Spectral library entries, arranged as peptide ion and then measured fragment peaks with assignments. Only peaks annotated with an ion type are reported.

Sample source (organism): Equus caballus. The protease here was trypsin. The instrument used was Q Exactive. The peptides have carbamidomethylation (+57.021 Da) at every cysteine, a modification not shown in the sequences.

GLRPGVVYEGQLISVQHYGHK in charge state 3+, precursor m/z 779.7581
101.072 [337] imm. Q
102.056 [184] imm. E
110.072 [871] imm. H
129.103 [442] y1-H2O
136.076 [999] imm. Y
147.113 [336] y1
186.088 [260] internal GQ
195.088 [157] internal GH
254.150 [202] internal PGV
293.114 [178] internal YE
327.215 [232] b3
341.194 [212] y3
504.257 [239] y4
580.358 [323] b6
641.319 [278] y5
651.432 [301] a7
679.426 [676] b7
752.351 [156] y6-NH3
769.375 [207] y6
842.490 [403] b8
868.442 [241] y7
955.474 [710] y8
971.534 [330] b9
1028.556 [280] b10
1068.560 [385] y9
1128.613 [245] a11
1156.613 [643] b11
1181.641 [162] y10
1241.694 [230] a12
1269.697 [263] b12
Posterior probability: 99%